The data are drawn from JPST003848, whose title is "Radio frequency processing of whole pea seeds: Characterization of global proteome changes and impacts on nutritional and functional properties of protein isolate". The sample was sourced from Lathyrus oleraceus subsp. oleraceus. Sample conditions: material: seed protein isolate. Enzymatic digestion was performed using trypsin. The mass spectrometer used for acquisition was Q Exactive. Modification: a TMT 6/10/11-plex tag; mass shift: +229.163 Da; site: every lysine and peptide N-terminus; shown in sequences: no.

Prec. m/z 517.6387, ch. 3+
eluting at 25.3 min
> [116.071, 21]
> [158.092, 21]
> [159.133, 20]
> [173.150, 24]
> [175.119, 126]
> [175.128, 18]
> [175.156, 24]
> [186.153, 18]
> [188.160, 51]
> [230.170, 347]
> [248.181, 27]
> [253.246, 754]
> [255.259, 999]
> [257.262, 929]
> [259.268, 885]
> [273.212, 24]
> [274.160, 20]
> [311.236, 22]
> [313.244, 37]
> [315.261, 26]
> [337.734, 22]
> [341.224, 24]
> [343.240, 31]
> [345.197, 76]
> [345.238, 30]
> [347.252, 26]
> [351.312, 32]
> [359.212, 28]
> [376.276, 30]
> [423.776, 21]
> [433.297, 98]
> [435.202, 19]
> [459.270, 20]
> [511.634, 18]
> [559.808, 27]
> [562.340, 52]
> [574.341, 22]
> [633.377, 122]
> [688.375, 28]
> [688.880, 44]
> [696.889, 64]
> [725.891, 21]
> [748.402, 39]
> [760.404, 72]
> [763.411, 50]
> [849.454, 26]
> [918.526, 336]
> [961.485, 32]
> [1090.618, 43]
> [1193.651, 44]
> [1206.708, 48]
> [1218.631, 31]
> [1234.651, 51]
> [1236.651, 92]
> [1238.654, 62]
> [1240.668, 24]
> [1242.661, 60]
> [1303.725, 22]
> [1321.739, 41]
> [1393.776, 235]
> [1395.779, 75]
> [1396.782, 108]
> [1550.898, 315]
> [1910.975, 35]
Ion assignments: 376.276 (y1 +K), 433.297 (y2 +G), 562.340 (y3 +E), 633.377 (y4 +A), 748.402 (y5 +D), 849.454 (y6 +T), 1206.708 (y7 +K), 345.197 (b1 +D), 918.526 (b4 +KTD), 559.808 (b6^2+ +AE), 511.634 (precursor-18^3+), 1550.898 (precursor), 230.170 (whole tag)
Assignment: DKTDAEGK
Estimated confidence: highly likely
PTMs: only the fixed ones | Mass error: +1.4 ppm | Share of listed intensity explained: 22% | Backbone bonds with an ion: 7 of 7 | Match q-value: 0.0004 | Protein's organism: Pisum sativum | Residues the ladder does not order: none